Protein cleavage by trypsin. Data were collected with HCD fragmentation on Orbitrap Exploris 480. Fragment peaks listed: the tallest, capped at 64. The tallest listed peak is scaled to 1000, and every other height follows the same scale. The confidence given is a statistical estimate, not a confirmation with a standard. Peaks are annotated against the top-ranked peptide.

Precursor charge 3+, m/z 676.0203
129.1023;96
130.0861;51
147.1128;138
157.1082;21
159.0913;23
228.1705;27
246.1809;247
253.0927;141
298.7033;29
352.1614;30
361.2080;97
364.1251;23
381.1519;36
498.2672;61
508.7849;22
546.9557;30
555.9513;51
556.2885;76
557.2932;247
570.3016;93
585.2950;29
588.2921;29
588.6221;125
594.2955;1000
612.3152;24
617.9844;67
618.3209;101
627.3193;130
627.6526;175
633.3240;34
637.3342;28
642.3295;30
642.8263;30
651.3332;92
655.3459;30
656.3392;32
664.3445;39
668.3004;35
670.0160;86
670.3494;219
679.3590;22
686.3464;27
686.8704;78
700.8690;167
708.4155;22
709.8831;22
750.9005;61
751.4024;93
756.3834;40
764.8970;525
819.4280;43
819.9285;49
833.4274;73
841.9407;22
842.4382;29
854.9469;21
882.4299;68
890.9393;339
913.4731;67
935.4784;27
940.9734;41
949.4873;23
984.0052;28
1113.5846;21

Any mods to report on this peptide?
No, nothing to report.

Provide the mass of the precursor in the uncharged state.
2025.039 Da, the result of (m/z minus 1.00728) times 3.

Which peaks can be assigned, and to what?
764.8970 [b(13)++], 890.9393 [b(15)++], 246.1809 [y(2)+], 557.2932 [b(9)++], 670.3494 [p-NH3+++], 700.8690 [b(12)++], 253.0927 [internal HD], 147.1128 [y(1)+], 361.2080 [y(3)+], 129.1023 [y(1)-H2O+], 651.3332 [b(11)++], 670.0160 [p-H2O+++], 833.4274 [b(14)++], 882.4299 [b(15)-NH3++], 913.4731 [y(8)+], 498.2672 [y(4)+], 130.0861 [y(1)-NH3+], 756.3834 [b(13)-NH3++], 381.1519 [internal QHD], 352.1614 [internal HDV], 642.8263 [b(11)-NH3++], 642.3295 [b(11)-H2O++], 298.7033 [b(5)++], 228.1705 [y(2)-H2O+], 935.4784 [y(16)++], 159.0913 [imm. W], 708.4155 [b(6)-NH3+], 1113.5846 [b(9)+]

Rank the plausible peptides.
RLIGREWSDSTVQHDVK (confidence 99%)

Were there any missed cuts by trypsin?
2 left uncut: after R1 and R5.

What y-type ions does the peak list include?
y1, y2, y3, y4, y8 and y16.

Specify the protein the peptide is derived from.
Endoplasmic reticulum chaperone BIP (LOC113494618, Q0MUU6), residues 100 to 116 (shared; other genes: 1).